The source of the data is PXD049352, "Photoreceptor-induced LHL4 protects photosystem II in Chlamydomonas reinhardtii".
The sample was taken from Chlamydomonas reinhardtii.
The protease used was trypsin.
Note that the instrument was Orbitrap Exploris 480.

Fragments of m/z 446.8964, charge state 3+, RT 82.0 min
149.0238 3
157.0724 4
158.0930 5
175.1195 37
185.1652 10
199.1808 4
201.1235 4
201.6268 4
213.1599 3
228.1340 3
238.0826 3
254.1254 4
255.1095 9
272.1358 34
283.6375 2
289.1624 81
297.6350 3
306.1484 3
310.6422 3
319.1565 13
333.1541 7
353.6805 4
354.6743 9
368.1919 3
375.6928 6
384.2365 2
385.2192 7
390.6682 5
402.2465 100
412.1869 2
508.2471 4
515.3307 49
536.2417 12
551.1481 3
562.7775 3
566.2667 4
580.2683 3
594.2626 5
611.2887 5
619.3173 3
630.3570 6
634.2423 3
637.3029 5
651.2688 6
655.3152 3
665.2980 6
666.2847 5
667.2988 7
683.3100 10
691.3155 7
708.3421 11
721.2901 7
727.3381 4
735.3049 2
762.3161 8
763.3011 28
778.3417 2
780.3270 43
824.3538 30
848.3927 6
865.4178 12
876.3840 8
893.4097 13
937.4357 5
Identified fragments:
175.1195,y1 +R
289.1624,y2 +N
402.2465,y3 +I
201.6268,y3(2+)
515.3307,y4 +I
213.1599,b2 +VL
824.3538,b7
937.4357,b8 +I
158.0930,y1-NH3
272.1358,y2-NH3
384.2365,y3-H2O
385.2192,y3-NH3
185.1652,a2
228.1340,internal LN
First choice: VLNTWADIINR, carrying an aluminium ion in place of three protons (+23.958 Da) at an undetermined site
Confidence: 90%
Source protein: Photosystem II protein D1 (psbA, P07753); Residues: 313-323; Organism: Chlamydomonas reinhardtii